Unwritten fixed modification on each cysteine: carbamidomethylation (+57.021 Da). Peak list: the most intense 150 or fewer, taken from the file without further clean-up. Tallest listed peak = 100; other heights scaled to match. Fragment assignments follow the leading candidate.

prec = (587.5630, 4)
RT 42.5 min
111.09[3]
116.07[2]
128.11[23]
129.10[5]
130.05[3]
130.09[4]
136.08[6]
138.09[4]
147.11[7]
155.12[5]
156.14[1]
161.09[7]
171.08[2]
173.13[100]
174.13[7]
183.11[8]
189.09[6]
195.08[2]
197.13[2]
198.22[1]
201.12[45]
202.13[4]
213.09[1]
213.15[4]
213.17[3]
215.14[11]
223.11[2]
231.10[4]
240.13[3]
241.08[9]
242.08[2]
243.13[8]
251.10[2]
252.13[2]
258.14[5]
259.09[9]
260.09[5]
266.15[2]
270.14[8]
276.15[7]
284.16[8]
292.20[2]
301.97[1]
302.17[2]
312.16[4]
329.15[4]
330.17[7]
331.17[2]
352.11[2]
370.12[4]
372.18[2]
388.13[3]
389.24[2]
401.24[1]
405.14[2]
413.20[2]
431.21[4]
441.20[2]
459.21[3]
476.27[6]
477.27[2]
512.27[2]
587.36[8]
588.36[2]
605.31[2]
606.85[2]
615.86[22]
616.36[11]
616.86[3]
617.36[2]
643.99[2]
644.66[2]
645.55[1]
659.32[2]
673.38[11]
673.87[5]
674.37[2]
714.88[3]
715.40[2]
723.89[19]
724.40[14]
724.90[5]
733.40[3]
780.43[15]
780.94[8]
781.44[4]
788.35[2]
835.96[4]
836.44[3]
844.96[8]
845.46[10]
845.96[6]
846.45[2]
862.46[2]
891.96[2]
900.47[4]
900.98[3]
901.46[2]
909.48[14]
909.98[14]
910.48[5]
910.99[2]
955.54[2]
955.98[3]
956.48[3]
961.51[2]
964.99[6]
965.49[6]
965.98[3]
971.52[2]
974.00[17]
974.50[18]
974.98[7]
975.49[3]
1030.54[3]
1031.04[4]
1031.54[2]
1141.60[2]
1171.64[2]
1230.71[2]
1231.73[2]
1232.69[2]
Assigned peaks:
y1-H2O	129.10
y1-NH3	130.09
y1	147.11
internal TS-CO	161.09
internal TS-H2O	171.08
a2	173.13
a2 isotope	174.13
b2-H2O	183.11
internal TS	189.09
internal LT-H2O	197.13
b2	201.12
b2 isotope	202.13
internal LT	215.14
internal EE-CO	231.10
internal EE-H2O	241.08
internal LE	243.13
y2-H2O	258.14
internal EE	259.09
b3-H2O	270.14
y2	276.15
internal TSL-H2O	284.16
internal TSL	302.17
internal SLE-H2O	312.16
internal SLE	330.17
internal SLE isotope	331.17
internal EEE-H2O	370.12
internal LEE	372.18
internal EEE	388.13
y3	389.24
b4	401.24
internal TSLE	431.21
internal SLEE	459.21
y4	476.27
b5-H2O	512.27
y5	605.31
y10-H2O²⁺	606.85
y10²⁺	615.86
y10²⁺ isotope	616.36
y10²⁺ 2nd isotope	616.86
y10²⁺ 3rd isotope	617.36
b6	659.32
y11²⁺	673.38
y12-H2O²⁺	714.88
y6-H2O	715.40
y12²⁺	723.89
y12²⁺ isotope	724.40
y12²⁺ 2nd isotope	724.90
y6	733.40
y13²⁺	780.43
y13²⁺ isotope	780.94
y13²⁺ 2nd isotope	781.44
y14-H2O²⁺	835.96
y14-NH3²⁺	836.44
y14²⁺	844.96
y14²⁺ isotope	845.46
y14²⁺ 2nd isotope	845.96
y7	862.46
y15-H2O²⁺	900.47
y15-H2O²⁺ isotope	900.98
y15²⁺	909.48
y15²⁺ isotope	909.98
y15²⁺ 2nd isotope	910.48
y8	961.51
y16-H2O²⁺	964.99
y16-H2O²⁺ isotope	965.49
y16²⁺	974.00
y16²⁺ isotope	974.50
y17²⁺	1030.54
y17²⁺ isotope	1031.04
y17²⁺ 2nd isotope	1031.54
y10	1230.71
Suggested sequence: VTSLEEELTDLRVEKESLEK 99%
Modified residues: none | Share of listed intensity explained: 78% | Cleavages seen: 17 of 19 | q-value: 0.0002 | Protein's organism: Homo sapiens | Observed mass: 2346.223 Da | Residues whose order the peaks leave open: V1-T2, L11-R12

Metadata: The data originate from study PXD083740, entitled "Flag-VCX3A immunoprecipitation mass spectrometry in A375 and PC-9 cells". Biological source: Homo sapiens. Recorded for this sample: material: nuclear extract; genotype: doxycycline-inducible 3xFlag-VCX3A; extract: anti-Flag immunoprecipitate. Digest: trypsin. For these measurements the instrument was Q Exactive HF and fragmentation was done by HCD.